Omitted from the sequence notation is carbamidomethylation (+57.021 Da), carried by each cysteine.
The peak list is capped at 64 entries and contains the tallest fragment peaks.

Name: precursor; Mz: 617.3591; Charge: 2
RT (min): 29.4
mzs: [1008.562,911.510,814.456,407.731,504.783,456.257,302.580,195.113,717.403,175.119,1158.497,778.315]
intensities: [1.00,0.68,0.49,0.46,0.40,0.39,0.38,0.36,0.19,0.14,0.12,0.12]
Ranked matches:
  KPPPPPPPPGPR (confidence 90%)
Modifications: none
Chemical formula: C59H92N16O13
Theoretical neutral mass: 1232.7030 Da
Mass error: +0.5 ppm
Explained intensity: 87%
Cleavages seen: 5 of 11
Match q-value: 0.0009
Organism: Cajanus cajan
Measured neutral mass: 1232.704 Da
Order not fixed by the main ion series: K1-P2, P6-P11
Annotation: 1008.562 = y10+ | 911.510 = y9+ | 814.456 = y8+ | 407.731 = y8++ | 504.783 = y10++ | 456.257 = y9++ | 195.113 = PP internal | 717.403 = y7+ | 175.119 = y1+

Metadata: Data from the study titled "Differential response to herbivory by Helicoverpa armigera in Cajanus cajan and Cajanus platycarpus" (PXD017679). The sample is from Cajanus cajan. Leaf protein extraction, FASP digestion with trypsin, C18 stage-tip cleanup, LC-MS/MS on Q Exactive HF. Protein digestion was performed with trypsin. Source instrument: Q Exactive HF.